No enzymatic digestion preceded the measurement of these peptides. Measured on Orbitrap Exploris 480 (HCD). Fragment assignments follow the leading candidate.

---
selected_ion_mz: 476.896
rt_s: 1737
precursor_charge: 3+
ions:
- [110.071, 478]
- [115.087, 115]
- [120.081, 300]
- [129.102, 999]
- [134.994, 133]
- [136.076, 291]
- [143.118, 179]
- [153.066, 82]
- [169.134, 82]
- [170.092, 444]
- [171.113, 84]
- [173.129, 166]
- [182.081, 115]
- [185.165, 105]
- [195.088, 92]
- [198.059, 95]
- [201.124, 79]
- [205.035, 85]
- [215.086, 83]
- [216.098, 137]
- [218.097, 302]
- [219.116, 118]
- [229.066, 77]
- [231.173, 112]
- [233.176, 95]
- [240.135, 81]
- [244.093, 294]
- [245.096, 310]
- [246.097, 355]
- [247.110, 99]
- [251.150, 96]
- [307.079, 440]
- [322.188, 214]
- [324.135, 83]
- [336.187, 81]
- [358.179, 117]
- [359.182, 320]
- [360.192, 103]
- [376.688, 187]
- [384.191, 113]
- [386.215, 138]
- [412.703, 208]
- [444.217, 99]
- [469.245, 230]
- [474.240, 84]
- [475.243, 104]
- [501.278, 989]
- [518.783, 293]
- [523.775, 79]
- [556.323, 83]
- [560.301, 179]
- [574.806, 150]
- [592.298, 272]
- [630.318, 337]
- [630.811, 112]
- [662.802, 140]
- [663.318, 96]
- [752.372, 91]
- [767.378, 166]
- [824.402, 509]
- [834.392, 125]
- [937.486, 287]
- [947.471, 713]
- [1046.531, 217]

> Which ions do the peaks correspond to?
Imm-H 110.071; a2 218.097; b2-NH3 229.066; y6²⁺ 384.191; y3-H2O 386.215; y7²⁺ 412.703; y8²⁺ 469.245; y4 501.278; y9²⁺ 518.783; y10-CH4SO²⁺ 560.301; y10²⁺ 592.298; y5 630.318; y6 767.378; y7 824.402; y8 937.486

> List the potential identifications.
- NMM[Oxidation]VLGHEPRQT (very strong, 99%)

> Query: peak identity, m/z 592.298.
m/z 592.298 is labelled y10²⁺, which refers to the last 10 residues (MVLGHEPRQT), charge 2+.

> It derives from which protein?
26S proteasome non-ATPase regulatory subunit 14 (PSMD14, O00487, Homo sapiens), residues 166 to 177.